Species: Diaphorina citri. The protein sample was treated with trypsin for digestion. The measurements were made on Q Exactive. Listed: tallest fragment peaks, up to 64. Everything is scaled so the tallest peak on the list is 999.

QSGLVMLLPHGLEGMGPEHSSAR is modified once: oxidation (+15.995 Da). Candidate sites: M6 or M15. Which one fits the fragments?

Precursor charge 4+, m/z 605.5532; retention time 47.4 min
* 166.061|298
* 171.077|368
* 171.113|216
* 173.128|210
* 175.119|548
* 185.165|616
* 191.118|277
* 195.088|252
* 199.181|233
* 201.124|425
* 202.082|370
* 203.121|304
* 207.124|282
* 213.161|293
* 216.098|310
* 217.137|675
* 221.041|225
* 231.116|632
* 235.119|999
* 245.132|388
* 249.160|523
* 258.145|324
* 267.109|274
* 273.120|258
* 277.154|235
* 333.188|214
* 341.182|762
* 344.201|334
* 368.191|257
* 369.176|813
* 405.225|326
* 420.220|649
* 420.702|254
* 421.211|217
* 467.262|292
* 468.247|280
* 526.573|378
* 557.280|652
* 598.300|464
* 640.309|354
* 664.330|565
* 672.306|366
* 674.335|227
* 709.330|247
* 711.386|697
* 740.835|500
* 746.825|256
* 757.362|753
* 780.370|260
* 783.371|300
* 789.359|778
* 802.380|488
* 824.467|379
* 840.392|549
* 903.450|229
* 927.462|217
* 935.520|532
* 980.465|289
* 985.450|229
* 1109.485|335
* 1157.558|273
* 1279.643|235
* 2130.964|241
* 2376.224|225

It is on M15, making the peptide QSGLVMLLPHGLEGM(+15.99)GPEHSSAR. What is seen for y15(3+) at 526.573, y14(2+) at 740.835 and y15(2+) at 789.359 fits M15 and does not fit M6.

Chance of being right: 0.99
Labelled peaks: 369.176 is b4-NH3, 789.359 is y15(2+), 757.362 is y15-CH4SO(2+), 711.386 is b7-H2O, 557.280 is y5, 420.220 is y4, 840.392 is y8, 175.119 is y1, 740.835 is y14(2+), 598.300 is b6-H2O, 824.467 is b8-H2O, 526.573 is y15(3+), 672.306 is y13(2+), 640.309 is y13-CH4SO(2+), 344.201 is LVM internal, 405.225 is LPHG internal, 258.145 is SGL internal, 216.098 is b2, 783.371 is y7, 467.262 is b5-H2O, 468.247 is b5-NH3, 273.120 is b3, 368.191 is b4-H2O, 420.702 is y8(2+), 333.188 is y3